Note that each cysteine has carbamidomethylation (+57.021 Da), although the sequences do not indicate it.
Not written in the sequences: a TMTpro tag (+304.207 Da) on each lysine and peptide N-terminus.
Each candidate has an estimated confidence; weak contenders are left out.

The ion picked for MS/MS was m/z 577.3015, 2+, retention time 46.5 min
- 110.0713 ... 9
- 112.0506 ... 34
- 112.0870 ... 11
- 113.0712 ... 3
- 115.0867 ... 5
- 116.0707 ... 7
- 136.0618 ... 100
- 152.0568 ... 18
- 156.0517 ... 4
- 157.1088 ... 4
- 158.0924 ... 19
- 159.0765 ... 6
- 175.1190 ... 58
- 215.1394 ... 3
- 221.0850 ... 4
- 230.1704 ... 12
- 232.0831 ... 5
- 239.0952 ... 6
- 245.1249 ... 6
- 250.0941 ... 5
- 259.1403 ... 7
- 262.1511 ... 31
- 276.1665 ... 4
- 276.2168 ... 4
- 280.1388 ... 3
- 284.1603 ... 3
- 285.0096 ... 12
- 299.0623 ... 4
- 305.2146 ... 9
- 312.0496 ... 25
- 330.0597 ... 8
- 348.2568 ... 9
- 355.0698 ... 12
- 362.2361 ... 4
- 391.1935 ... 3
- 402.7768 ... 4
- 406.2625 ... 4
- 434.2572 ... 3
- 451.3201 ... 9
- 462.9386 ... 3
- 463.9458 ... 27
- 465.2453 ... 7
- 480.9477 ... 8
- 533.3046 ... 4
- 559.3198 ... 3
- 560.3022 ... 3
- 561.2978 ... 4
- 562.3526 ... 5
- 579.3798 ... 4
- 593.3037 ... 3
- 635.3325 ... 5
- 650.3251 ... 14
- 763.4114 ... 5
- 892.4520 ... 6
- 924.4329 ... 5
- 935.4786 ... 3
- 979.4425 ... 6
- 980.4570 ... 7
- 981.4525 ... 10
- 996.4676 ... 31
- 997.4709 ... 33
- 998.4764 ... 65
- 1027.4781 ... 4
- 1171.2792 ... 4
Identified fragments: {"175.1190": "y1 +R", "262.1511": "y2 +S", "391.1935": "y3 +E", "561.2978": "y5 +GL", "465.2453": "b1 +C", "593.3037": "b2 +Q", "650.3251": "b3 +G", "763.4114": "b4 +L", "892.4520": "b5 +E", "157.1088": "y1-H2O", "158.0924": "y1-NH3", "245.1249": "y2-NH3", "112.0870": "R-NH3 immonium", "305.2146": "intact tag"}
Suggested sequence: CQGLESR (secure)
Formula: C40[13C]7H81N13[15N]2O16S
Theoretical neutral mass: 1152.5882 Da
Mass error: +0.2 ppm
Bonds covered: 6 of 6
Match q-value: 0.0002
Protein match: tRNA pseudouridine(38/39) synthase (PUS3, Q9BZE2)
Residues: 420-426
Taxon: Homo sapiens
Measured neutral mass: 1152.588 Da
Order taken from the database: none

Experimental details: Sample organism: Homo sapiens. Digestion: trypsin. MS/MS on Orbitrap Exploris 480, fragmentation by HCD.